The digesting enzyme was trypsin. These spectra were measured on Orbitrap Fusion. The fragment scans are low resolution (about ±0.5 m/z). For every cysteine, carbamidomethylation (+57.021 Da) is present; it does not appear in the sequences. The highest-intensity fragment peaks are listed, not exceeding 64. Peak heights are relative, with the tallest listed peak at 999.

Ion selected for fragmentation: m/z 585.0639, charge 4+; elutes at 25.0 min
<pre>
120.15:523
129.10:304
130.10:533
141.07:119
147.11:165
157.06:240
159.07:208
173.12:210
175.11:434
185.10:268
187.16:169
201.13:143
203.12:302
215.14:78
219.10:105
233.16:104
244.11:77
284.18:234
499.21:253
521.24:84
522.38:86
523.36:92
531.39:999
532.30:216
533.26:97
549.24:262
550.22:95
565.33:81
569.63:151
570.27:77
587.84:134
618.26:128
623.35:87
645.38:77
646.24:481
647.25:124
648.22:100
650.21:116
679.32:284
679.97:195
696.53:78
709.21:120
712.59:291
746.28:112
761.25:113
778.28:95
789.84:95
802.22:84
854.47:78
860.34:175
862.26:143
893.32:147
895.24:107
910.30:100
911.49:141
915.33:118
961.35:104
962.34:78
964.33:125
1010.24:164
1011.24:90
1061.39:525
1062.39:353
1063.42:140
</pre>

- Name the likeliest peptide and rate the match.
  TTVTLDKDAFALPADKEFNLK [very strong]

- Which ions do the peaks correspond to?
  120.15 (F immonium); 129.10 (y1-H2O); 147.11 (y1); 175.11 (a2); 185.10 (b2-H2O); 203.12 (b2); 284.18 (b3-H2O); 521.24 (y4); 531.39 (y9++); 587.84 (y10++); 623.35 (y11++); 650.21 (y5); 712.59 (y19+++); 746.28 (y20+++); 778.28 (y6); 789.84 (y14++); 893.32 (y7); 911.49 (y16++); 964.33 (y8); 1061.39 (y9); 1062.39 (y9 isotope)

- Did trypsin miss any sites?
  2, on the C-terminal side of K7 and K16.

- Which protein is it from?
  Recombination repair protein 1 (Rrp1, P27864, Drosophila melanogaster), residues 408 to 428.

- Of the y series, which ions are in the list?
  y1, y4, y5, y6, y7, y8, y9, y10, y11, y14, y16, y19 and y20.

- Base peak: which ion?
  It is y9++ at m/z 531.39: the last 9 residues (PADKEFNLK), charge 2+.